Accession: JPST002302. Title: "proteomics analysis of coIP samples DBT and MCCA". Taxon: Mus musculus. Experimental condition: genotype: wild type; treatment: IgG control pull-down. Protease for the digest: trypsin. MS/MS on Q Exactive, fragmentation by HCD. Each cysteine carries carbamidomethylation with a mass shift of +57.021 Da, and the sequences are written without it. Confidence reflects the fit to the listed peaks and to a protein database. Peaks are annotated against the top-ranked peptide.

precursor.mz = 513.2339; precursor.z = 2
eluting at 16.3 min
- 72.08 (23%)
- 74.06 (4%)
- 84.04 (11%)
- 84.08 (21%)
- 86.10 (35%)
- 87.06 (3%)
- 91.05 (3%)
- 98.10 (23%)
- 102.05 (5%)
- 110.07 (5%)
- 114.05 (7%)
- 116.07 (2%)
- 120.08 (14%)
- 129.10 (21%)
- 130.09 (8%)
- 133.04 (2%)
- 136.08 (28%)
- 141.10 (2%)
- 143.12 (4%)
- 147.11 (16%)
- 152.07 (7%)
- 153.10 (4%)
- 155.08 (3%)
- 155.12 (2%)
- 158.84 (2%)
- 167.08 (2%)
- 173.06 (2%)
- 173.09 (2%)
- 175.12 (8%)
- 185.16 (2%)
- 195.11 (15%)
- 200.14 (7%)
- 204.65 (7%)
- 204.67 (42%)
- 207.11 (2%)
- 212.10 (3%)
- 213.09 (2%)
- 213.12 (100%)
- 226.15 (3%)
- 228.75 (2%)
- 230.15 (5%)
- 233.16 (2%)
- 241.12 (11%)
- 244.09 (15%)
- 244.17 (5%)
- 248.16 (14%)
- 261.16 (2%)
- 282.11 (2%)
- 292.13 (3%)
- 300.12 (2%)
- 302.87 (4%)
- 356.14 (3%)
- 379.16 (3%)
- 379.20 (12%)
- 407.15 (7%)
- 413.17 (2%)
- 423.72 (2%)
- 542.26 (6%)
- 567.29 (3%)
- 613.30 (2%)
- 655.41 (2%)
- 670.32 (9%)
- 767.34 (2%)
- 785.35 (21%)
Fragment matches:
y1 147.11
y2 248.16
y3 379.20
y4 542.26
y5 613.30
y6 670.32
y7 785.35
b2 241.12
b3 356.14
b4 413.17
y1-H2O 129.10
y1-NH3 130.09
y2-H2O 230.15
y7-H2O 767.34
a1 114.05
a2 213.12
DG internal 173.06
DGA internal 244.09
GAY internal 292.13
DGAY internal 407.15
imm(V) 72.08
imm(T) 74.06
imm(K-NH3) 84.08
imm(Y) 136.08
Best match: [+26.0157]-DVDGAYMTK
P(correct): 85%
Next best: another sequence or form, 15%
Calculated mass: 1024.4535 Da | Precursor error: -0.3 ppm | Share of listed intensity explained: 57% | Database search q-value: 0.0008 | Source protein: Keratin, type II cytoskeletal 1 (KRT1, P04264) | Taxon: Homo sapiens | Order not shown by the fragments: D1-V2